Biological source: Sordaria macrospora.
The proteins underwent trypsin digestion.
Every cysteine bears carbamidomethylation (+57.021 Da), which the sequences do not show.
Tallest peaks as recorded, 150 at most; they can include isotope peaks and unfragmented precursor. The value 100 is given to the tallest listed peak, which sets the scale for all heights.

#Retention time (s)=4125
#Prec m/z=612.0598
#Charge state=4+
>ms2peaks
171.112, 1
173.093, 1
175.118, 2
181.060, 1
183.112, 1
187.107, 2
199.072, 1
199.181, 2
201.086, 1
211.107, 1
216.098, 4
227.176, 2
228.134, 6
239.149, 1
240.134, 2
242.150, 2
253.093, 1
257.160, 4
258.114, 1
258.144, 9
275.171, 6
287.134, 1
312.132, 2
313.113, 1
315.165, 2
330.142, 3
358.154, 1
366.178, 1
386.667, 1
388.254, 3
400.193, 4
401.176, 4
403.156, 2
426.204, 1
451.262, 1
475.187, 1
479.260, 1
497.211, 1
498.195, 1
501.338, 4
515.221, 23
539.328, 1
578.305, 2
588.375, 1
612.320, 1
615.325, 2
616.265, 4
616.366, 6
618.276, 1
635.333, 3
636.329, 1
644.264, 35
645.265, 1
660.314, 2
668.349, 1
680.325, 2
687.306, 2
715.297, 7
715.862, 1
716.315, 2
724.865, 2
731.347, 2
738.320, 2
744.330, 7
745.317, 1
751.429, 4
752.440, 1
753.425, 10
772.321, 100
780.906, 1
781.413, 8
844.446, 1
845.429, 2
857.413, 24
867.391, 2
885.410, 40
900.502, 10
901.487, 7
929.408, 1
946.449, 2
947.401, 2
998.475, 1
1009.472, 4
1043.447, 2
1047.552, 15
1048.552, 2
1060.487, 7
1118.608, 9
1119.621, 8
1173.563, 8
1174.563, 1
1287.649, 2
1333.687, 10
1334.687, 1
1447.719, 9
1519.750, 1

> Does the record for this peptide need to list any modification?
No.

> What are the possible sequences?
RNEDEAGILNSQAFFHDLIQK (0.99)

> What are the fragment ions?
y2 275.171; y3 388.254; y4 501.338; y5 616.366; y6 753.425; y7 900.502; y8 1047.552; y9 1118.608; y11 1333.687; y12 1447.719; y13^2 780.906; y16^2 901.487; b3 400.193; b4 515.221; b4^2 258.114; b5 644.264; b6 715.297; b6^2 358.154; b7 772.321; b7^2 386.667; b8 885.410; b9 998.475; y2-18 257.160; y2-17 258.144; y10-17^2 615.325; y12-17^2 715.862; b4-18 497.211; b4-17 498.195; b8-18 867.391; a5 616.265; a6 687.306; a7 744.330; a8 857.413; internal GI 171.112; internal EA-28 173.093; internal IL-28 199.181; internal EA 201.086; internal SQ 216.098; internal IL 227.176; internal LN 228.134; internal IQ 242.150; internal HD 253.093; internal SQA 287.134; internal NSQ-18 312.132; internal LNS 315.165; internal NSQ 330.142; internal AFF 366.178; internal NSQA 401.176; internal HDLI 479.260; b5 iso1 645.265; y8 iso1 1048.552; y9 iso1 1119.621; y11 iso1 1334.687

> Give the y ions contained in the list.
y2, y3, y4, y5, y6, y7, y8, y9, y11, y12, y13 and y16.

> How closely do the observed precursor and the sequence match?
Theoretical m/z = 612.0594, thus error = +0.7 ppm.

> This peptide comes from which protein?
Acyl-protein thioesterase 1 (SMACR_05471, A0A8S8ZH91), residues 89 to 109.

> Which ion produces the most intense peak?
The peak at m/z 772.321 belongs to b7, i.e. the first 7 residues (RNEDEAG), charge 1+.